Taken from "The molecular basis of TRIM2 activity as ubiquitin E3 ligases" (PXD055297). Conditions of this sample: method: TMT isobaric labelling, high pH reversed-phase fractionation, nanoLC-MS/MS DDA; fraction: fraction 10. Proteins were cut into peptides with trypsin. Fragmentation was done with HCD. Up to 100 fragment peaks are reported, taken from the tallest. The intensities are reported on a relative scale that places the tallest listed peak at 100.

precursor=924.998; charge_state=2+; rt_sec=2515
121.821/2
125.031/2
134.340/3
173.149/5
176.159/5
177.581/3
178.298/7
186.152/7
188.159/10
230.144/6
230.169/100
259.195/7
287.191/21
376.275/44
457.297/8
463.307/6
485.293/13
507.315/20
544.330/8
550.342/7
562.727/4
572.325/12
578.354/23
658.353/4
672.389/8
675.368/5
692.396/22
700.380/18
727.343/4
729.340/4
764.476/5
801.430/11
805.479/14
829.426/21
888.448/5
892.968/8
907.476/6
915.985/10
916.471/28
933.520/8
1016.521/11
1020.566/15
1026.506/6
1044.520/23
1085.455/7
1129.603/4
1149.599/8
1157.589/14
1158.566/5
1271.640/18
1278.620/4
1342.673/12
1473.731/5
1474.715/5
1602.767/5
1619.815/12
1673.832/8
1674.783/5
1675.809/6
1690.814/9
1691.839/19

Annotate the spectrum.
376.275 y1, 507.315 y2, 578.354 y3, 692.396 y4, 805.479 y5, 1020.566 y7, 1149.599 y8, 287.191 b1, 485.293 b3, 572.325 b4, 700.380 b5, 829.426 b6, 916.471 b7, 1044.520 b8, 1157.589 b9, 1271.640 b10, 1342.673 b11, 1473.731 b12, 675.368 y4-NH3, 1026.506 b8-H2O, 259.195 a1, 457.297 a3, 544.330 a4, 672.389 a5, 801.430 a6, 1016.521 a8, 1129.603 a9, 915.985 precursor-H2O^2, 230.169 whole tag

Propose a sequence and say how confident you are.
(tmt)-GPTSQESQLNAMK(tmt)
Estimated confidence: 0.99